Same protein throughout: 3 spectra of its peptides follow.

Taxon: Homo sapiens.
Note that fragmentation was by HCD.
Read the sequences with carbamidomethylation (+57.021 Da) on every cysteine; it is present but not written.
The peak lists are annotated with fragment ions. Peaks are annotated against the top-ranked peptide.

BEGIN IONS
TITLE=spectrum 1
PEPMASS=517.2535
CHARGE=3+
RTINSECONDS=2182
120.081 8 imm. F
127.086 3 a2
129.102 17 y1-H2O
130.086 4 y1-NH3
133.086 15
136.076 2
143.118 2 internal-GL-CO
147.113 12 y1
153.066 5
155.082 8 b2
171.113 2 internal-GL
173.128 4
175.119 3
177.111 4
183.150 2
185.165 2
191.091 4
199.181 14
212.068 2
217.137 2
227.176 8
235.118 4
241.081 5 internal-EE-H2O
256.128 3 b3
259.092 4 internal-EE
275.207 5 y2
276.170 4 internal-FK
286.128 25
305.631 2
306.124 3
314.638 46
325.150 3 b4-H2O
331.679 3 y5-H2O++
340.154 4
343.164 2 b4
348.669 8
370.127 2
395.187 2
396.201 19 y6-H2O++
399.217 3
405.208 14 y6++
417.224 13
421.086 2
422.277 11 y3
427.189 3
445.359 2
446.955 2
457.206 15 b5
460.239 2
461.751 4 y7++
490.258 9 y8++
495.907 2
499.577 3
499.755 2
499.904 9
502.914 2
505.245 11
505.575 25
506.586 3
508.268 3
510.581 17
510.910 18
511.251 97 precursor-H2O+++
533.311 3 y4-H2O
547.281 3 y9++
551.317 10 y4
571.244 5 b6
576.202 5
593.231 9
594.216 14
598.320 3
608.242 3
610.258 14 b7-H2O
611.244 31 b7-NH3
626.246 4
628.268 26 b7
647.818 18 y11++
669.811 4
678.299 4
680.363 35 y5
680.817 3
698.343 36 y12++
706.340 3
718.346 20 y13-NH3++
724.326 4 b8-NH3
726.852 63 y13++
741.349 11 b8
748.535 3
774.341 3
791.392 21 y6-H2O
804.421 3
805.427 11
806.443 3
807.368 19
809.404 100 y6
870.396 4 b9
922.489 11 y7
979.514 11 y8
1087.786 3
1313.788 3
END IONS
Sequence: PGTSNNGLEEEFKK
Est. probability: 0.99
Other possibilities: none close

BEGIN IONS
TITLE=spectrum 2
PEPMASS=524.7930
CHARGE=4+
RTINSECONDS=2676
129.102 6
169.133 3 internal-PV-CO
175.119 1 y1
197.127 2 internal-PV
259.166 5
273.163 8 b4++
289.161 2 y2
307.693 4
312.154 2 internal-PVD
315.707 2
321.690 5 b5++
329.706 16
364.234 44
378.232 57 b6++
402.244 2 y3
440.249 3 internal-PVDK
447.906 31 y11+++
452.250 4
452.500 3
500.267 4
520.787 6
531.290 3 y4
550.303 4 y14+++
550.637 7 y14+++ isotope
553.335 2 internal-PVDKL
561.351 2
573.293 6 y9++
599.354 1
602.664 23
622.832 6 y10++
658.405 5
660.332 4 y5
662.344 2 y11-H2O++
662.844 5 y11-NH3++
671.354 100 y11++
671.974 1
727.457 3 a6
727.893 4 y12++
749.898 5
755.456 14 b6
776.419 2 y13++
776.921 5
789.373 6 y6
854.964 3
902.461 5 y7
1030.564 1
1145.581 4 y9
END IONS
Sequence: RKYPPLPVDKLEEEINR
Est. probability: 0.99
Other possibilities: none close

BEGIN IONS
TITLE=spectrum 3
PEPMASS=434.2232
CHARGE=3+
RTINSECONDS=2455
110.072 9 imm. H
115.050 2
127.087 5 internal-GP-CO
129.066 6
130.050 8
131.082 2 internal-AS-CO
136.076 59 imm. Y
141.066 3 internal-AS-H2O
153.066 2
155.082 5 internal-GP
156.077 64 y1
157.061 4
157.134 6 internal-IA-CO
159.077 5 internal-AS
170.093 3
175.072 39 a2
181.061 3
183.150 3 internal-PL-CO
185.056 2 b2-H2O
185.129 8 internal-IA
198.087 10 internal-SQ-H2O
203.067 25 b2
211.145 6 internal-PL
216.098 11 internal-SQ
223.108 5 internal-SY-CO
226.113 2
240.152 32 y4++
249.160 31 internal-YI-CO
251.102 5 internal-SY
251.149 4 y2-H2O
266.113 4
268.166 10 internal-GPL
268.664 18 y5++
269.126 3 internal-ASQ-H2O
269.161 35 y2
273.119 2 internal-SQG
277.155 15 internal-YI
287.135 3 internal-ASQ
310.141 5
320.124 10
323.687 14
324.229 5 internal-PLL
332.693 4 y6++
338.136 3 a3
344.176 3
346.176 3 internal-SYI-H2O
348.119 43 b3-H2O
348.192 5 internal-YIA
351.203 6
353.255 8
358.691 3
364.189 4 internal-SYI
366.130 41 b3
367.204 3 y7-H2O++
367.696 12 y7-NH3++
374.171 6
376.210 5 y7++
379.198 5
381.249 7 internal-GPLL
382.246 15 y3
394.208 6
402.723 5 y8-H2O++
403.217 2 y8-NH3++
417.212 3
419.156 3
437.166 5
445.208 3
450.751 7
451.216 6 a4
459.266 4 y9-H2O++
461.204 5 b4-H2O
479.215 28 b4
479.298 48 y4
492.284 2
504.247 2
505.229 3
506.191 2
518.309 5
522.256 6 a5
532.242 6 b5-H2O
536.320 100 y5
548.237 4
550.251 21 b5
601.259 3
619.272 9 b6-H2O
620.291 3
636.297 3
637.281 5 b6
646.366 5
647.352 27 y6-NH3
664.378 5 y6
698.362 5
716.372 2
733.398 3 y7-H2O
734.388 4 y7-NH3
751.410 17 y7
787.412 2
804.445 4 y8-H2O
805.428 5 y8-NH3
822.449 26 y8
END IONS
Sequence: DSYIASQGPLLH
Est. probability: 0.99
Other possibilities: none close

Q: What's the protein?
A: Receptor-type tyrosine-protein phosphatase alpha (PTPRA, P18433).

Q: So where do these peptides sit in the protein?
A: RKYPPLPVDKLEEEINR (216-232), PGTSNNGLEEEFKK (526-539), DSYIASQGPLLH (601-612).

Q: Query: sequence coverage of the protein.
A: The peptides cover 43 of the 802 residues, i.e. 5%.